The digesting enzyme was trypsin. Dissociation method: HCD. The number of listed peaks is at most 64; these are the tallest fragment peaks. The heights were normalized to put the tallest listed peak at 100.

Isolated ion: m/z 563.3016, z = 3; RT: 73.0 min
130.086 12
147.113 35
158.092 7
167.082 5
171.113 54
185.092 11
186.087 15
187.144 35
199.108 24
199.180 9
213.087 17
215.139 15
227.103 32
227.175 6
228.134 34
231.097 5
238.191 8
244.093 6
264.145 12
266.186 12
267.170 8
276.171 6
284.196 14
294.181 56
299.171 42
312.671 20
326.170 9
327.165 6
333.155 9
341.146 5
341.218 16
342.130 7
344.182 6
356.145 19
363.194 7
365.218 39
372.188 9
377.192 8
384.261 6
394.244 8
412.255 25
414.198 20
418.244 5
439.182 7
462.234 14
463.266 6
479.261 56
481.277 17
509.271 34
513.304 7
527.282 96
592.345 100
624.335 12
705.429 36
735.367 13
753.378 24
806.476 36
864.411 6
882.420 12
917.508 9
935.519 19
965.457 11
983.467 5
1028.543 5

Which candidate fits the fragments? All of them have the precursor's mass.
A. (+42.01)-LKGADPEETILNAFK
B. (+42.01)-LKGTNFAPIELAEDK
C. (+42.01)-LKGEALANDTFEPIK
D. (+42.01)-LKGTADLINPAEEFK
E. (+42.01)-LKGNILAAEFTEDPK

A = (+42.01)-LKGADPEETILNAFK.

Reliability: 99%
Explained peaks:
147.113 → y1
294.181 → y2
365.218 → y3
479.261 → y4
592.345 → y5
705.429 → y6
806.476 → y7
935.519 → y8
284.196 → b2
341.218 → b3
171.113 → b3++
412.255 → b4
527.282 → b5
264.145 → b5++
624.335 → b6
312.671 → b6++
753.378 → b7
377.192 → b7++
882.420 → b8
983.467 → b9
130.086 → y1-NH3
276.171 → y2-H2O
462.234 → y4-NH3
917.508 → y8-H2O
266.186 → b2-H2O
267.170 → b2-NH3
394.244 → b4-H2O
509.271 → b5-H2O
735.367 → b7-H2O
864.411 → b8-H2O
965.457 → b9-H2O
384.261 → a4
158.092 → NA-CO internal
185.092 → DP-CO internal
186.087 → NA internal
187.144 → TI-CO internal
199.108 → PE-CO internal
199.180 → IL-CO internal
213.087 → DP internal
215.139 → TI internal
227.103 → PE internal
227.175 → IL internal
228.134 → LN internal
231.097 → ET internal
244.093 → GAD internal
299.171 → LNA internal
326.170 → ETI-H2O internal
333.155 → NAF internal
341.146 → GADP internal
342.130 → DPE internal
344.182 → ETI internal
356.145 → PEE internal
372.188 → KGAD internal